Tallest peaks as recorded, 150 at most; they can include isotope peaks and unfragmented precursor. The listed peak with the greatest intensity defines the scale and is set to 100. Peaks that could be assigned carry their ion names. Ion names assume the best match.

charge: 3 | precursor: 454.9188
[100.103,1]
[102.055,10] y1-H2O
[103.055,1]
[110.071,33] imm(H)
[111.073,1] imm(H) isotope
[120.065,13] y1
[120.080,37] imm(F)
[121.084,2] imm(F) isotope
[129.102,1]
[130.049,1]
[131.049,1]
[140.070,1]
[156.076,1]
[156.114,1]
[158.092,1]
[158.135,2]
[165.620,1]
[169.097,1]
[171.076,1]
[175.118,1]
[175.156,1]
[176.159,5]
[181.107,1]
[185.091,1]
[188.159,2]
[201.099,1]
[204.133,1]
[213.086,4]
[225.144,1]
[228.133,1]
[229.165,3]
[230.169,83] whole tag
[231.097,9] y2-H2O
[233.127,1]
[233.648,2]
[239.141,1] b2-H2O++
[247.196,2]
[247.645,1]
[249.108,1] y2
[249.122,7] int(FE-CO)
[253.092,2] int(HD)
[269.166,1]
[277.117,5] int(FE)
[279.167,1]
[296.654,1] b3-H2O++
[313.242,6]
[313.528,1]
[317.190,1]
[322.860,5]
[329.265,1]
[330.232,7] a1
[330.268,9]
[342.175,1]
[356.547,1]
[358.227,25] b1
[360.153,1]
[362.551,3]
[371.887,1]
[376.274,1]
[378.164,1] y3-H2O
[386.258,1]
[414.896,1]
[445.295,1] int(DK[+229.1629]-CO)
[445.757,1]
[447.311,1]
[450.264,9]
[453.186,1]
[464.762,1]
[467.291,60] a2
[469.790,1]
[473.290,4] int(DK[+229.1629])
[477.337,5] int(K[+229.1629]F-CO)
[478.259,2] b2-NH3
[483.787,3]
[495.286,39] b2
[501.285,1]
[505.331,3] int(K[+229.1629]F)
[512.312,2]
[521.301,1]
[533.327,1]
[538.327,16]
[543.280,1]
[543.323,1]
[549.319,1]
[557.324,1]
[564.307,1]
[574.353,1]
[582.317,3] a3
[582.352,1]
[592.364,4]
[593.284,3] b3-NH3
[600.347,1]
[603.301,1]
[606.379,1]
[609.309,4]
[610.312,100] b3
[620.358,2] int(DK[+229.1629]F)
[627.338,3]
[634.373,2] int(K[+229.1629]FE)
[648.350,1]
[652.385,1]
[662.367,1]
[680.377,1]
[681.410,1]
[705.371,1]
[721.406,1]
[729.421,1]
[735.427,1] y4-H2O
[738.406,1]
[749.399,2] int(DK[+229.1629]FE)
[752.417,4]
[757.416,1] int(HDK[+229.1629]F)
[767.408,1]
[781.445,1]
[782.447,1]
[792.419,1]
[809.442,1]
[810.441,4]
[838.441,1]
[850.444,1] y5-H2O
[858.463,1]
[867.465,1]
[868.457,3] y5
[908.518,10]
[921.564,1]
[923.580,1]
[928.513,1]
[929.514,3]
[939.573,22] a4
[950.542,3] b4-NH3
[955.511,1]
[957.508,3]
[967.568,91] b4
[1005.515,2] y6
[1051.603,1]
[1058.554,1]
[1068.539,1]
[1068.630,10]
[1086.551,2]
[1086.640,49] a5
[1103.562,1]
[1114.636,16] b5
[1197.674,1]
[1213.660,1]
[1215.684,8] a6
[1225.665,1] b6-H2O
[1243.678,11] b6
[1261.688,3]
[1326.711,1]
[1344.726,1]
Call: [+229.1629]-QHDK[+229.1629]FET
Assignment confidence: 0.99
Theoretical neutral mass: 1361.7345 Da
Precursor error: +0.0 ppm
Matched intensity: 80%
Backbone bonds with an ion: 6 of 6
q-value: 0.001
Taxon: Nematostella vectensis
Observed mass: 1361.735 Da

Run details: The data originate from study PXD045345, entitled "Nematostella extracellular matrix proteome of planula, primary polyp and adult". The biological source of the sample is Nematostella vectensis. Sample details: material: decellularized mesoglea (extracellular matrix). The sample was digested using trypsin. MS used: Q Exactive.